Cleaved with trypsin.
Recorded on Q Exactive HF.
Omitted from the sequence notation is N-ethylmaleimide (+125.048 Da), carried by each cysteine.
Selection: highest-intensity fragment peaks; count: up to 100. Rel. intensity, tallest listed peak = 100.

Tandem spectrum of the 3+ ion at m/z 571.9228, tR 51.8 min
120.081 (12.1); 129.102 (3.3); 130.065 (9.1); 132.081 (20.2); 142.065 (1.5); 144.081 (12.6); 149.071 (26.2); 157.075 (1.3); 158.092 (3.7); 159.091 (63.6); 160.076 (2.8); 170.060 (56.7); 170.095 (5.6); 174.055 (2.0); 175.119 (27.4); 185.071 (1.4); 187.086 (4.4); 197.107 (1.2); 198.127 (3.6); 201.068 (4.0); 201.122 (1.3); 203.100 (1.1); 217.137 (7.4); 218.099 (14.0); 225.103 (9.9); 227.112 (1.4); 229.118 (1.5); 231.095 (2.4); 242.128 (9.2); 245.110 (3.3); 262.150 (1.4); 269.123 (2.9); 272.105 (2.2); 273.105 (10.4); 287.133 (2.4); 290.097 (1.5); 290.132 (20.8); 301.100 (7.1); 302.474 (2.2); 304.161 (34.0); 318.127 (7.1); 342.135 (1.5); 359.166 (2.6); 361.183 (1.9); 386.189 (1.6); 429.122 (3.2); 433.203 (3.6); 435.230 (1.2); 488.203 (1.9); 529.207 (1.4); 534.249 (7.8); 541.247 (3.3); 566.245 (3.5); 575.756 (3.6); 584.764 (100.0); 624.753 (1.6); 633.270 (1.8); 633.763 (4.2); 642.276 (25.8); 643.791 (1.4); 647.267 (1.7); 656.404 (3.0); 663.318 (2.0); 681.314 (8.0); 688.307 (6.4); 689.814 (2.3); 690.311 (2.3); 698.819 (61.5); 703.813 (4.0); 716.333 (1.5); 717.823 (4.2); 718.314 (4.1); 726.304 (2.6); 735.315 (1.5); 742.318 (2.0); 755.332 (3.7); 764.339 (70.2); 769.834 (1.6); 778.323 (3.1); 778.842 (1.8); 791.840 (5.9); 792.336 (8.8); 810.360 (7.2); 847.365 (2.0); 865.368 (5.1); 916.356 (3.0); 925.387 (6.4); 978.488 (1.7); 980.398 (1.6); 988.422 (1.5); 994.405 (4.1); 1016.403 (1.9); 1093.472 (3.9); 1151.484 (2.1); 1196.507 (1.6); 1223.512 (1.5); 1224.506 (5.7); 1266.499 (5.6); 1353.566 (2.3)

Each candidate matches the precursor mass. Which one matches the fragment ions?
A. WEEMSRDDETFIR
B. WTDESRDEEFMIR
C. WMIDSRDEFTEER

WMIDSRDEFTEER, listed as C. b and y ions matched: 2 for A, 2 for B and 14 for C.

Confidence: secure
Fragment ions: 120.081 immonium F | 158.092 y1-NH3 | 159.091 immonium W | 175.119 y1 | 201.122 internal-ID-CO | 203.100 internal-TE-CO | 229.118 internal-ID | 231.095 internal-TE | 287.133 y2-NH3 | 290.132 a2 | 304.161 y2 | 318.127 b2 | 359.166 internal-DSR | 433.203 y3 | 534.249 y4 | 541.247 y8++ | 566.245 prec-NH3+++ | 575.756 y9-H2O++ | 584.764 y9++ | 633.270 b5 | 633.763 y10-NH3++ | 642.276 y10++ | 681.314 y5 | 689.814 y11-H2O++ | 690.311 y11-NH3++ | 698.819 y11++ | 755.332 y12-H2O++ | 764.339 y12++ | 810.360 y6 | 925.387 y7 | 1016.403 b8-NH3 | 1151.484 y9-NH3